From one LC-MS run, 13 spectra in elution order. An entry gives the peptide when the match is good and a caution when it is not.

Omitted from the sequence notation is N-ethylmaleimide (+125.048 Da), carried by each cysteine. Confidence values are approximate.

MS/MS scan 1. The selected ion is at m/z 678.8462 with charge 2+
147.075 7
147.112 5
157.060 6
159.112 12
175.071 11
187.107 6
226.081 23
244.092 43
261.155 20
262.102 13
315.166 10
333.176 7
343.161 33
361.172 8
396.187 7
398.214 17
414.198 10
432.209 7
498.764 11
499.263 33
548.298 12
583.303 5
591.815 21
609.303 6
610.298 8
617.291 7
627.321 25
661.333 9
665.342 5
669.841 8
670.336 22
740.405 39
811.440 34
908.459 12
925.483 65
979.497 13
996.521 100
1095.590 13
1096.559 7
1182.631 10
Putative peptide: SSSLSHDKPDRK (confidence 40%)
Peak annotations:
244.092	b3-18
740.405	y6-18
670.336	precursor-17^2
591.815	y10^2
262.102	b3
1095.590	y9
548.298	y9^2
175.071	b2
1182.631	y10
669.841	precursor-18^2
147.075	a2
157.060	b2-18
147.112	y1
583.303	y10-17^2

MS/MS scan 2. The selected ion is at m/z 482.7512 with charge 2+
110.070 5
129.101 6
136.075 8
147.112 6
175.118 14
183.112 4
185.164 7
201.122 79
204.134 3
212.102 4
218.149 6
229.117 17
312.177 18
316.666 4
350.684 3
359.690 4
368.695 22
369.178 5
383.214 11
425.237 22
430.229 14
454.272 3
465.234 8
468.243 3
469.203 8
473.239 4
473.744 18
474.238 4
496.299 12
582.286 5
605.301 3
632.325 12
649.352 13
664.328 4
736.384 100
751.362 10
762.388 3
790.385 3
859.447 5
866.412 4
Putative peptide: DLSHLSHR (confidence 75%)
Peak annotations:
736.384	y6
201.122	a2
425.237	y7^2
368.695	y6^2
473.744	precursor-18^2
312.177	y2
229.117	b2
175.118	y1
649.352	y5
632.325	y5-17
110.070	H immonium
359.690	y6-18^2
474.238	precursor-17^2
316.666	y5-17^2
790.385	b7
762.388	a7

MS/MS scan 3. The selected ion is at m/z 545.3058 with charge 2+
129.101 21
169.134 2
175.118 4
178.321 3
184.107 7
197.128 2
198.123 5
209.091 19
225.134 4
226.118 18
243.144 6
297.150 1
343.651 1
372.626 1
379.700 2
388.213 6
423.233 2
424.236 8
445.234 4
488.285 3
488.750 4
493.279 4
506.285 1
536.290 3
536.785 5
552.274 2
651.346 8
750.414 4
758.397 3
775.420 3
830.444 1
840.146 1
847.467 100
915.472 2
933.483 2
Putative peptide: NKPVVEFTR (confidence 99%)
Elemental formula: C49H80N14O14
Calculated mass: 1088.5978 Da
Bonds covered: 7 of 8
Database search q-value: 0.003
Order taken from the database: F7-T8
Peak annotations:
847.467	y7
226.118	b2-17
424.236	y7^2
651.346	y5
243.144	b2
536.785	precursor-17^2
750.414	y6
175.118	y1
225.134	b2-18
488.285	y8^2
169.134	int PV-28
197.128	int PV
552.274	y4
423.233	y3
830.444	y7-17

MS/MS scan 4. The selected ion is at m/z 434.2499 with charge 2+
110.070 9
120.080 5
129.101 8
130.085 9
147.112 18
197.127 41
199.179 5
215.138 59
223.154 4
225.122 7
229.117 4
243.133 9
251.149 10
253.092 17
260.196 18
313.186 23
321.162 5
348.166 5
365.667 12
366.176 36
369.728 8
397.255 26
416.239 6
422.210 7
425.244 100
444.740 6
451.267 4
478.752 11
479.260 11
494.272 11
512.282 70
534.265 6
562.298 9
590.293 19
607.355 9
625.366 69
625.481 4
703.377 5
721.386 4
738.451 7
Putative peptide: ELIDHLK (confidence 95%)
Elemental formula: C39H66N10O12
Calculated mass: 866.4862 Da
Bonds covered: 6 of 6
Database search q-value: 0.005
Order taken from the database: none
Peak annotations:
425.244	precursor-18^2
512.282	y4
625.366	y5
215.138	a2
366.176	int IDH
397.255	y3
313.186	y5^2
590.293	b5-18
147.112	y1
260.196	y2
253.092	int DH
494.272	y4-18
479.260	int LIDH
251.149	int HL
110.070	H immonium
243.133	b2
607.355	y5-18
130.085	y1-17
129.101	y1-18
369.728	y6^2
225.122	b2-18
738.451	y6
703.377	b6-18
721.386	b6
223.154	int HL-28
229.117	int ID

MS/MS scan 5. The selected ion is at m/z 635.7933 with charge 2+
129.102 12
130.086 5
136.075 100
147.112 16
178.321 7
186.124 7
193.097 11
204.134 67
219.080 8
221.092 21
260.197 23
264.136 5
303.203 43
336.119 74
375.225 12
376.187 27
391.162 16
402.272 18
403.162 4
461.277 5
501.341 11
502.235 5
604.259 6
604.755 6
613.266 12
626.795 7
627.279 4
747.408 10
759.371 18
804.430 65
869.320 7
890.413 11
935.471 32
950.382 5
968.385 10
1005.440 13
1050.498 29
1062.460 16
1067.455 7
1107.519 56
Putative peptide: unknown

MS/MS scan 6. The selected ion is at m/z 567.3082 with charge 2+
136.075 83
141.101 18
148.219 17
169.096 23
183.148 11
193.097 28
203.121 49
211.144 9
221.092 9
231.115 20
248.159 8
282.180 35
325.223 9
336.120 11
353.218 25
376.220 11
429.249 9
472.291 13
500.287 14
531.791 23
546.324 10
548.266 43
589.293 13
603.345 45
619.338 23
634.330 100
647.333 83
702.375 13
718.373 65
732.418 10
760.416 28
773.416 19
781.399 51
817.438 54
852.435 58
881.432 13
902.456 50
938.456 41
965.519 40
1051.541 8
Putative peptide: APLAFPAYQR (confidence 95%)
Elemental formula: C54H80N14O13
Calculated mass: 1132.6029 Da
Bonds covered: 5 of 9
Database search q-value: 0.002
Order taken from the database: P6-R10
Peak annotations:
634.330	y5
136.075	Y immonium
852.435	y7
781.399	y6
965.519	y8
282.180	b3
353.218	b4
531.791	y9^2
169.096	b2
141.101	a2
500.287	b5
472.291	a5
429.249	int PLAF
325.223	a4
Apparently also in the isolation window: RPMYVLGYDGGLQTK (3+), giving y2 248.159, y3 376.220, y5 546.324, b4 548.266, y6 603.345, b5 647.333, y7 718.373, b6 760.416, b7 817.438, y8 881.432, y9 938.456, y10 1051.541

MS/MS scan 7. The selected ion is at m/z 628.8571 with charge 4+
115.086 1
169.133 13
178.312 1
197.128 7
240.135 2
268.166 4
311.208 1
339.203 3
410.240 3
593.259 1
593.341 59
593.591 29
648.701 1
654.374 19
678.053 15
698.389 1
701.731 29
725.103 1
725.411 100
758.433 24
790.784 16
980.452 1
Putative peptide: AAPVAAAPVAAARPSPIRDITNGVAR (confidence 90%)
Elemental formula: C109H186N36O32
Calculated mass: 2511.4034 Da
Bonds covered: 7 of 25
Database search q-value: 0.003
Order taken from the database: P8-R13, P14-R26
Peak annotations:
725.411	y22^3
593.341	y24^4
593.591	y24^4 iso1
701.731	y21^3
758.433	y23^3
654.374	y19^3
790.784	y24^3
678.053	y20^3
169.133	int PV-28
197.128	int PV
268.166	int APV
339.203	b4
410.240	b5
240.135	b3
115.086	a2
698.389	y13^2
311.208	a4

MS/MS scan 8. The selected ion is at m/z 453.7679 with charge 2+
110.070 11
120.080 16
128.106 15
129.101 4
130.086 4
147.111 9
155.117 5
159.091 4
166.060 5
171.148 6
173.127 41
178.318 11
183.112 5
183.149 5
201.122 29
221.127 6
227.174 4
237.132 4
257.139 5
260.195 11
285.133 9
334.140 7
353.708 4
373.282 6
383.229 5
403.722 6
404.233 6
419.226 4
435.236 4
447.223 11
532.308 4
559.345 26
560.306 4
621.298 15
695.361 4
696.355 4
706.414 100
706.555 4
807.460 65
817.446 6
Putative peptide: VTFGELIK (confidence 90%)
Elemental formula: C43H71N9O12
Calculated mass: 905.5222 Da
Bonds covered: 6 of 7
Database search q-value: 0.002
Order taken from the database: G4-E5
Peak annotations:
706.414	y6
807.460	y7
173.127	a2
201.122	b2
559.345	y5
120.080	F immonium
447.223	int FGEL
260.195	y2
147.111	y1
334.140	int FGE
373.282	y3
404.233	y7^2
183.112	b2-18
227.174	int LI
353.708	y6^2
130.086	y1-17
129.101	y1-18

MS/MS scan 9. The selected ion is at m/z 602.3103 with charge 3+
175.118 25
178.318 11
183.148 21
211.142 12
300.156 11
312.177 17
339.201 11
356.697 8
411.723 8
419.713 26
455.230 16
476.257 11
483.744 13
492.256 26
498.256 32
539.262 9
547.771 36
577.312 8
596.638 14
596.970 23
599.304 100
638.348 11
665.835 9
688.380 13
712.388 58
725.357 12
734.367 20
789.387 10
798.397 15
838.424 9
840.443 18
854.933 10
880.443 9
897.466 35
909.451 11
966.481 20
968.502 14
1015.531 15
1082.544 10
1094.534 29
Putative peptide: not identified

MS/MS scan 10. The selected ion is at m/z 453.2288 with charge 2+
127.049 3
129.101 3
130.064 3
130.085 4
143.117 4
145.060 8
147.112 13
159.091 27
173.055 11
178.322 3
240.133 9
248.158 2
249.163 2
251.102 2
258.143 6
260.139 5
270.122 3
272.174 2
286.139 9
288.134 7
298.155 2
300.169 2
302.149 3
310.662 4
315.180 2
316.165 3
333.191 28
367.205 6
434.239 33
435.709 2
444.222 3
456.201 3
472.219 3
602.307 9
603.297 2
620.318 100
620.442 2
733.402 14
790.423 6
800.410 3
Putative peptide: DGLWTWK (confidence 95%)
Elemental formula: C44H60N10O11
Calculated mass: 904.4443 Da
Bonds covered: 6 of 6
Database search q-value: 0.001
Order taken from the database: none
Peak annotations:
620.318	y4
434.239	y3
333.191	y2
159.091	W immonium
733.402	y5
147.112	y1
173.055	b2
602.307	y4-18
286.139	b3
145.060	a2
288.134	int WT
258.143	a3
367.205	y5^2
790.423	y6
260.139	int WT-28
310.662	y4^2
130.085	y1-17
302.149	y4-17^2
472.219	b4
444.222	precursor-18^2
129.101	y1-18
316.165	y2-17
270.122	int WT-18
315.180	y2-18
300.169	int LW
272.174	int LW-28
603.297	y4-17

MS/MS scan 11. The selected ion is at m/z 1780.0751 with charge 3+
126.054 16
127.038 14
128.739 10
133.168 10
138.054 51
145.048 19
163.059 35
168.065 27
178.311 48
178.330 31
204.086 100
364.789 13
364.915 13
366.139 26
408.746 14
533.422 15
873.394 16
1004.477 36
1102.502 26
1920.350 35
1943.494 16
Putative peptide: none found

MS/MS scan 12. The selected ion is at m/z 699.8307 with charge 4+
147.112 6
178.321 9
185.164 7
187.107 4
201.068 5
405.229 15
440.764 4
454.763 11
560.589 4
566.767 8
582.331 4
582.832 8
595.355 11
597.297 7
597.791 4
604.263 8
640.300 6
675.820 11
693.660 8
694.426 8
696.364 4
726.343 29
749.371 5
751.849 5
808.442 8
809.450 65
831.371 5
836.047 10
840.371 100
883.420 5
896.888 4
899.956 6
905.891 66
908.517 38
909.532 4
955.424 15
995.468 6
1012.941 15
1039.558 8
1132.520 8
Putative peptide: none found

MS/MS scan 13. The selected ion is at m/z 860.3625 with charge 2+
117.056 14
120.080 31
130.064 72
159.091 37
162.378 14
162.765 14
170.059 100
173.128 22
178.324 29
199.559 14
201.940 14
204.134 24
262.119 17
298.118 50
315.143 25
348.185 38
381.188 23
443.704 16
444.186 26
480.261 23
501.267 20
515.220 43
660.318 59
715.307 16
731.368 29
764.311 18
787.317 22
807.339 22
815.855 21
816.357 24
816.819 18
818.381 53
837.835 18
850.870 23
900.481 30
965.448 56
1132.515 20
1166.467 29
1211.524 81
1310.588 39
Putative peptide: no peptide assigned

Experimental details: The study's record names Yarrowia lipolytica and Rhodotorula toruloides. Sample details: strain: IFO0880; material: cells; method: label-free data-dependent acquisition, Orbitrap Fusion Lumos. Peptides were generated by digestion with trypsin. Which fragmentation method? HCD.